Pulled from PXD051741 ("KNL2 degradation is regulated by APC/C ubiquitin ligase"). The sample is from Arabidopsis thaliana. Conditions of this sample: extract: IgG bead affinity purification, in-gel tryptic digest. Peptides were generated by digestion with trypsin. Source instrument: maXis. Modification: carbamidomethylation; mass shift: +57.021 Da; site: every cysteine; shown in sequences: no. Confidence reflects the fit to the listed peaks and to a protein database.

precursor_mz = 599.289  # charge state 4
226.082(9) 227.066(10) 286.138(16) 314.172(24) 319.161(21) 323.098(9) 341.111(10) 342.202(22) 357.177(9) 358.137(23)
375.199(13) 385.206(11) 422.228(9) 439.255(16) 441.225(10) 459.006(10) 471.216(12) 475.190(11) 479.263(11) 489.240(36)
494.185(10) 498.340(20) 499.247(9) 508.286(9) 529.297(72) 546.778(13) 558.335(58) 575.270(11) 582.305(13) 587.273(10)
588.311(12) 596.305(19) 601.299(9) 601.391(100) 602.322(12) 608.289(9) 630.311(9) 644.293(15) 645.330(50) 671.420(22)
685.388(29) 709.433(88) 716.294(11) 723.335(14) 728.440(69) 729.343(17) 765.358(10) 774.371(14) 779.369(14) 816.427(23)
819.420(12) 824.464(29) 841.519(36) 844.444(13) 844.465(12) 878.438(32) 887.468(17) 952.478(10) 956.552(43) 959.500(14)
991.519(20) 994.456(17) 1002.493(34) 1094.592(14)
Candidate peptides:
1. PVLETHGWDHDIGYEGVNAER - 0.90
Modifications: none
Theoretical neutral mass: 2393.1036 Da
Share of listed intensity explained: 14%
Measured neutral mass: 2393.127 Da
Interpreted peaks: 375.199 -> y3; 489.240 -> y4; 588.311 -> y5; 645.330 -> y6; 774.371 -> y7; 994.456 -> y9; 439.255 -> b4; 644.293 -> b11^2+; 729.343 -> b13^2+